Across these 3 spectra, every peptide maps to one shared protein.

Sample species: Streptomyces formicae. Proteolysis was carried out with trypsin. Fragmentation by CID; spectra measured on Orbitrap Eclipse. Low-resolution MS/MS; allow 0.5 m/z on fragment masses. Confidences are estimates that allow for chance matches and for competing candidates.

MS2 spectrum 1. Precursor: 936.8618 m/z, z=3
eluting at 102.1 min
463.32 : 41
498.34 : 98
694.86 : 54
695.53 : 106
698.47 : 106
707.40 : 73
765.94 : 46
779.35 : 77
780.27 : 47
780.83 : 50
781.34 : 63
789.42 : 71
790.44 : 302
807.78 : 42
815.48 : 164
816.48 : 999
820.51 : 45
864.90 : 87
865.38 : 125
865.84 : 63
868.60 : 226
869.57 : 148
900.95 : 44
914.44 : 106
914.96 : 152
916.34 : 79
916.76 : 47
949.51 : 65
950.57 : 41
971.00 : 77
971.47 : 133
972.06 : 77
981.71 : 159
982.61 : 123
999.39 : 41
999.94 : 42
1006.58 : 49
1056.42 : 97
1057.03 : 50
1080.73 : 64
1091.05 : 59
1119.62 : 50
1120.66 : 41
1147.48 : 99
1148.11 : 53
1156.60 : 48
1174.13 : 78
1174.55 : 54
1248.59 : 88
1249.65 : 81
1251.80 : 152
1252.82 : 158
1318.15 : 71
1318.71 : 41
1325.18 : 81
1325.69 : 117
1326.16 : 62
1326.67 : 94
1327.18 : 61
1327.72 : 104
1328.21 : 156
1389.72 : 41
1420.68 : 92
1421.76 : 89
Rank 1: [+304.2071]-SAPFIEGIEGDHGNVIGLSLPLLR (firm, 99%)
Annotation: b2 (463.32), y4 (498.34), y13^2 (694.86), y6 (698.47), b4 (707.40), b12^2 (779.35), b5 (820.51), b14^2 (865.38), y8 (868.60), y8 13C (869.57), b15^2 (914.96), b6 (949.51), b6 13C (950.57), b16^2 (971.47), y9 (981.71), y9 13C (982.61), b7 (1006.58), b18^2 (1056.42), y10 (1080.73), b8 (1119.62), b8 13C (1120.66), b9 (1248.59), b9 13C (1249.65), y12 (1251.80), b11 (1420.68), b11 13C (1421.76)

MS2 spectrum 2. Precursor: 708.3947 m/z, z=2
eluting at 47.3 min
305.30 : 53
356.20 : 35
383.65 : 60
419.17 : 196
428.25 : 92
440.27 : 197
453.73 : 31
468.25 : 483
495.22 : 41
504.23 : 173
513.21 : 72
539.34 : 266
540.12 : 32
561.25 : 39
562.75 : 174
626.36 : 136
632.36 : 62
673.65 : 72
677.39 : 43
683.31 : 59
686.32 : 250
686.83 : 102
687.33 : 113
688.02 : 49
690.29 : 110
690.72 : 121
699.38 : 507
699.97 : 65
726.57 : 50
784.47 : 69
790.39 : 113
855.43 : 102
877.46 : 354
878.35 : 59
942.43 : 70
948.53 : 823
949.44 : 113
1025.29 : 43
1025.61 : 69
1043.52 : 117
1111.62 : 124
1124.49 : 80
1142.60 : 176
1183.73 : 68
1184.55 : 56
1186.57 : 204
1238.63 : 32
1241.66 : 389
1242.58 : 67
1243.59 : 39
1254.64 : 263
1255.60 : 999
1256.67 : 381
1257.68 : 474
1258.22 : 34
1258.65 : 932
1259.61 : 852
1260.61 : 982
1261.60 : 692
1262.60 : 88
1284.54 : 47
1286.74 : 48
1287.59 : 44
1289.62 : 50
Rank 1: [+304.2071]-YASGTASTVVR (firm, 99%)
Annotation: y3-17 (356.20), a1 (440.27), b1 (468.25), b2 (539.34), y5 (561.25), b3 (626.36), y6 (632.36), b4 (683.31), parent-18^2 (699.38), b5 (784.47), y8 (790.39), b6 (855.43), y9 (877.46), y9 13C (878.35), b7 (942.43), y10 (948.53), y10 13C (949.44), b8-18 (1025.61), b8 (1043.52), b9 (1142.60), b10 (1241.66), b10 13C (1242.58)

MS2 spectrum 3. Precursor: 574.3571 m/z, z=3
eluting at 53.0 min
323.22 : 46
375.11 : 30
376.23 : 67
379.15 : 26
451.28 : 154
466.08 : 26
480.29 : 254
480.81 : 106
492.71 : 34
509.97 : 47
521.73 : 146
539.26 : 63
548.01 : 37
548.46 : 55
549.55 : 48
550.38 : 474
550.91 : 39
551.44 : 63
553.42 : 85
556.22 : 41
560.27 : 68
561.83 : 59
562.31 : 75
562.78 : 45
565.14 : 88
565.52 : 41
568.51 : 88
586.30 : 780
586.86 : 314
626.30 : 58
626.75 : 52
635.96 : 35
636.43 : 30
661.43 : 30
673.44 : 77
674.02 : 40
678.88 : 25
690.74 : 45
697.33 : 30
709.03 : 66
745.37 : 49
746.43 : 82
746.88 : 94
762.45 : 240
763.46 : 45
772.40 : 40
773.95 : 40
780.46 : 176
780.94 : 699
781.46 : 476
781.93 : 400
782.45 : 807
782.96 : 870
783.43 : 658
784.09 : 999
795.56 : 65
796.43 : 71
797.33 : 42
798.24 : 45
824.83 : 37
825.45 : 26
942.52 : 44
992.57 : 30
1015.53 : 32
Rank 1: [+304.2071]-ASVVAARPDVK[+304.2071] (firm, 99%)
Annotation: b1 (376.23), y1 (451.28), b7^2 (480.29), y7-18^2 (521.73), y2 (550.38), b3 (562.31), parent-18^3 (568.51), b9^2 (586.30), b10^2 (635.96), b4 (661.43), y10^2 (673.44), y4 (762.45), y4 13C (763.46)

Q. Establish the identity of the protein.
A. Nucleoside triphosphate pyrophosphatase (KY5_5059c, A0A291QEY5).

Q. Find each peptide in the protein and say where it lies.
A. ASVVAARPDVK (57-67), YASGTASTVVR (122-132), SAPFIEGIEGDHGNVIGLSLPLLR (163-186).

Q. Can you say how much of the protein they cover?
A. Out of 201 residues, 46; that is 23%.